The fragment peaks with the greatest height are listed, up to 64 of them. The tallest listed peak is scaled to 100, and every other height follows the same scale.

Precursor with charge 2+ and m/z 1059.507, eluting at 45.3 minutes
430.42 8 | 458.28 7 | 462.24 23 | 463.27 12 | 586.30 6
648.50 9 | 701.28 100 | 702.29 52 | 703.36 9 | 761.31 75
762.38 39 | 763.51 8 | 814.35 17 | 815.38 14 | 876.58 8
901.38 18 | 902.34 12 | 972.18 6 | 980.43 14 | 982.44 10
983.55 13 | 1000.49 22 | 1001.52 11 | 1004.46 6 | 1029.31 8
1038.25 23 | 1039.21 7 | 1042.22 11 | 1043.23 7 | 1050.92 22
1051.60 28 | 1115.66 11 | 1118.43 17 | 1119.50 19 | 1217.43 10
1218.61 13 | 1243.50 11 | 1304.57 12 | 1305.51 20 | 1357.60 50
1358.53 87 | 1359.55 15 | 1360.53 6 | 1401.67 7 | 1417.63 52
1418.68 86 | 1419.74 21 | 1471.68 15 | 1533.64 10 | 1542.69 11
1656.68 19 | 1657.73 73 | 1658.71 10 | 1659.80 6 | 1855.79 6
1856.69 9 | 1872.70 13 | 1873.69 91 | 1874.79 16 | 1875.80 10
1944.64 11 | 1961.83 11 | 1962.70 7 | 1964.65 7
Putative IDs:
- (tmt)-C(nem)QDLSVNQDLADTDAR (0.99)
Modified residues: a TMT 6/10/11-plex tag on the N-terminus and N-ethylmaleimide on C1
Molecular formula: C83[13C]4H141N24[15N]O34S
Intensity explained: 43%
Bond coverage: 10 of 15
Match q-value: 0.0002
Source protein: Annexin A1 (Anxa1, P10107)
Stretches of unproven order: Q8-D9, L10-D12, T13-D14, A15-R16
Annotation: b1 458.28, y4 462.24, b2 586.30, b3 701.28, b3 M+1 702.29, y7 761.31, y7 M+1 762.38, b4 814.35, b5 901.38, b5 M+1 902.34, b6-H2O 982.44, b6-NH3 983.55, b6 1000.49, b6 M+1 1001.52, y9 1004.46, y10 1118.43, y11 1217.43, y12 1304.57, b9 1357.60, y13 1417.63, b12 1656.68, b14-NH3 1855.79, b14 1872.70

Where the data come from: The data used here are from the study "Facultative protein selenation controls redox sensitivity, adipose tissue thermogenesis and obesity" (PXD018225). Organism of origin: Mus musculus. enzyme=trypsin. The measurements used LTQ Orbitrap Velos as the mass spectrometer and CID for fragmentation. Fragments were measured at unit resolution, so match them within 0.5 m/z.